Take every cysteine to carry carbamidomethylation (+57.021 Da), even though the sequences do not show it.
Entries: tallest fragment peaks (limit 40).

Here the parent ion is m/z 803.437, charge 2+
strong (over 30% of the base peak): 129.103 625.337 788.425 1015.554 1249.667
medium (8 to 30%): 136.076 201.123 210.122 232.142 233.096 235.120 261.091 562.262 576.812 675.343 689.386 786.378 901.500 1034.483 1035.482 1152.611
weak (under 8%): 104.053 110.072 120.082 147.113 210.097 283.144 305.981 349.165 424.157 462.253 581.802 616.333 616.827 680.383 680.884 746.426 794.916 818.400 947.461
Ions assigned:
| m/z | ion |
|---|---|
| 232.142 | y2 |
| 562.262 | y5 |
| 675.343 | y6 |
| 788.425 | y7 |
| 901.500 | y8 |
| 1015.554 | y9 |
| 1152.611 | y10 |
| 576.812 | y10++ |
| 1249.667 | y11 |
| 625.337 | y11++ |
| 689.386 | y12++ |
| 616.333 | y11-H2O++ |
| 616.827 | y11-NH3++ |
| 680.383 | y12-H2O++ |
| 201.123 | a2 |
| 794.916 | prec-NH3++ |
| 235.120 | internal PH |
| 349.165 | internal PHN |
| 110.072 | imm. H |
| 680.884 | y12-H2O++ isotope |
Match: DIKPHNILISNEGR [very strong]
Molecular formula: C69H116N22O22
Calculated mass: 1604.8635 Da
Intensity explained: 59%
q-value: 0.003
Source protein: non-specific serine/threonine protein kinase (stk, Q182R7)
Residues: 133-146
Taxon: Clostridioides difficile
Precursor neutral mass: 1604.859 Da
Stretches of unproven order: D1-I2, S10-E12, G13-R14

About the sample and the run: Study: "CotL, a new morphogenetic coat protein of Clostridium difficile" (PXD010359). Sample origin: Clostridioides difficile 630. Sample conditions: strain: 630; material: spores; extract: total spore proteins, urea 8 M. Proteins were cut into peptides with trypsin. Mass spectrometer: Q Exactive HF. Fragmentation method: HCD.